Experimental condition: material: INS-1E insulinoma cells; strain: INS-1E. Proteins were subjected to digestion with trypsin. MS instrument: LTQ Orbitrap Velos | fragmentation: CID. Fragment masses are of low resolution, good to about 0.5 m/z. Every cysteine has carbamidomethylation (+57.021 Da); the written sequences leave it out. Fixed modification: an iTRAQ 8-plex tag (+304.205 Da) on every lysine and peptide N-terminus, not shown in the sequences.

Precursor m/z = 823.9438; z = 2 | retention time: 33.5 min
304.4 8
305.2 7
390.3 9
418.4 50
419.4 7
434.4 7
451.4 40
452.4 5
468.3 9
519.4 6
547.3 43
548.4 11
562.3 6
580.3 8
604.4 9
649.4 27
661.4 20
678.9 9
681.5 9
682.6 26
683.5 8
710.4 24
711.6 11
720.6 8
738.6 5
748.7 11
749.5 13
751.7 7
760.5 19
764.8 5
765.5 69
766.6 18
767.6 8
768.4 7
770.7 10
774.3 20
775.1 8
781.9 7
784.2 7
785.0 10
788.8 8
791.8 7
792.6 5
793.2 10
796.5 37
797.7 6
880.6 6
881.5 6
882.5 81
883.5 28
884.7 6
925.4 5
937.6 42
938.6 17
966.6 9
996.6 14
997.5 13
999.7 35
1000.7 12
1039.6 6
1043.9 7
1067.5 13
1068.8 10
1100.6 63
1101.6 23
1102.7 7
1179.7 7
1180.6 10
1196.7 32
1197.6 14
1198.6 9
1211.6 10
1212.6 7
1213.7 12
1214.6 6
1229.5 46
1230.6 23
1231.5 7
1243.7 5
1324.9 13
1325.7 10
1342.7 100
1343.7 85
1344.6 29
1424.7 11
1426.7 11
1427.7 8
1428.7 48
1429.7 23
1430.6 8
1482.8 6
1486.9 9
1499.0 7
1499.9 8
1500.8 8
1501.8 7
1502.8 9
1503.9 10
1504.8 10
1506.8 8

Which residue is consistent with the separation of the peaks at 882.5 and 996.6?
Subtraction gives 114.1, which matches the residue mass of asparagine (N) (114.0).

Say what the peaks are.
451.4 [y1+] | 580.3 [y2+] | 765.5 [y4+] | 880.6 [y5+] | 937.6 [y6+] | 1100.6 [y7+] | 1229.5 [y8+] | 418.4 [b1+] | 547.3 [b2+] | 710.4 [b3+] | 882.5 [b5+] | 996.6 [b6+] | 1067.5 [b7+] | 1196.7 [b8+] | 434.4 [y1-NH3+] | 562.3 [y2-H2O+] | 1211.6 [y8-H2O+] | 749.5 [b4-H2O+] | 1179.7 [b8-NH3+] | 390.3 [a1+] | 519.4 [a2+] | 682.6 [a3+] | 1039.6 [a7+] | 419.4 [b1+ 13C] | 452.4 [y1+ 13C] | 548.4 [b2+ 13C] | 711.6 [b3+ 13C] | 766.6 [y4+ 13C] | 883.5 [b5+ 13C] | 938.6 [y6+ 13C] | 1101.6 [y7+ 13C] | 1197.6 [b8+ 13C] | 1230.6 [y8+ 13C]

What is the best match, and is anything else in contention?
* LEYGDNAEK	0.99

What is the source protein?
RNA transcription, translation and transport factor protein (RGD1304704, A6KKK8, Rattus norvegicus), residues 90 to 98 (shared; other genes: 1).